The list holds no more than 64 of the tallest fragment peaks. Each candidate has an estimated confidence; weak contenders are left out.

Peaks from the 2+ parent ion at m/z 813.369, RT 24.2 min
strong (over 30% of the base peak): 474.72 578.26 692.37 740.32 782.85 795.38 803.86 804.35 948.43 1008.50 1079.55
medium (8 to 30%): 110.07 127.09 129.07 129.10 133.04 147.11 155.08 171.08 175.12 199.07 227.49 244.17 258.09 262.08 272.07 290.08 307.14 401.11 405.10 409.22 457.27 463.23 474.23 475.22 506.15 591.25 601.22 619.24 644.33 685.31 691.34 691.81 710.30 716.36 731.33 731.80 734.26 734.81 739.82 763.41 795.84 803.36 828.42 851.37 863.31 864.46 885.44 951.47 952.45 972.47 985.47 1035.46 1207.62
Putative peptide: EC(+57.02)EQAGSTAPSVFSR (0.99)
Mods: carbamidomethylation on C2
Theoretical neutral mass: 1624.7151 Da
Source protein: Musculoskeletal embryonic nuclear protein 1 (MUSTN1, Q32KU9)
Position in protein: 46-60
Species: Bos taurus
Order not shown by the fragments: E1-C2, G6-S7, P10-V12, F13-S14
Fragment ions:
ion	m/z
p-18^2+	804.35
y10	1008.50
y6	692.37
y14-17^2+	740.32
y11	1079.55
b2	290.08
y1	175.12
a2	262.08
imm C(cam)	133.04
b2-18	272.07
y8	864.46
y7	763.41
b8	863.31
b3-18	401.11
y12	1207.62
y3	409.22

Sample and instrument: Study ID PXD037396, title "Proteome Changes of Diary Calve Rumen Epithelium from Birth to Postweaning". Organism(s): Bos taurus. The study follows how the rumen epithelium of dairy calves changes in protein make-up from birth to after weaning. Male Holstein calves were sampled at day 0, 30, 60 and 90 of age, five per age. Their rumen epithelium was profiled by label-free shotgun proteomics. Conditions of this sample: strain: Holstein; material: rumen epithelium. Proteins were subjected to digestion with trypsin. Measured on Q Exactive HF (HCD).